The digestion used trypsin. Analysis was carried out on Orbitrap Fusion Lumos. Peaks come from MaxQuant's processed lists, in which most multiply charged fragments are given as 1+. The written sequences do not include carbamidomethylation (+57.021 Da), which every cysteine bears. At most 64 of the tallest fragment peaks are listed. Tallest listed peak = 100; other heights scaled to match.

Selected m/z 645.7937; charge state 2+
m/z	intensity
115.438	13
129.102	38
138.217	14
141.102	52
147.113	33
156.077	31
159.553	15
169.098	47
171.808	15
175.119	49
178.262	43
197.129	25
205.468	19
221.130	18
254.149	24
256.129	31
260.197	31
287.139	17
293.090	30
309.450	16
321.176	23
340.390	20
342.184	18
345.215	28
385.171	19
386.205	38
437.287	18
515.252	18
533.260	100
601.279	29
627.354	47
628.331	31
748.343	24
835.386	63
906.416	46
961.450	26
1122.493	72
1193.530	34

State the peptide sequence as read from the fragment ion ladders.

At charge 2+, a precursor m/z of 645.7937 gives a neutral mass of 1289.573 Da.

Series: y; read from: C-terminus; start: water plus a proton (19.018):
y1 147.113: +128.095 = K
y3 321.176: +174.063 = a gap consistent with S + S
y5 533.260: +212.084 = a gap (could be D + P, in either order)
y 748.343: +215.083 = a gap (could be N + T, or Q + S, in either order)
y 835.386: +87.043 = S
y 906.416: +71.030 = A
y 1122.493: +216.077 = a gap (could be D + T, or E + S, in either order)
y 1193.530: +71.037 = A
From the final y ion to the full peptide (MH+): 97.05 = P

b-ion series, N-terminus onward, starting at 1.007 (a proton):
b2 169.098: +168.091 = a gap (could be A + P, in either order)
b3 256.129: +87.031 = S
b4 385.171: +129.042 = E

These singly charged ions give only part of the sequence: PASEAS{215.083}{212.084}{174.063}K.

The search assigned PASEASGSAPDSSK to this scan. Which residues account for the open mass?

- GSA: calculated 215.091, observed 215.083
- PD: calculated 212.080, observed 212.084
- SS: calculated 174.064, observed 174.063
Peptide mass: 1289.574 Da (calculated).

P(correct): 99%
Peak labels: 147.113 y(1); 321.176 y(3); 533.260 y(5); 748.343 y(8); 835.386 y(9); 906.416 y(10); 1122.493 y(12); 1193.530 y(13); 169.098 b(2); 256.129 b(3); 385.171 b(4); 129.102 y(1)-H2O; 515.252 y(5)-H2O; 141.102 a(2)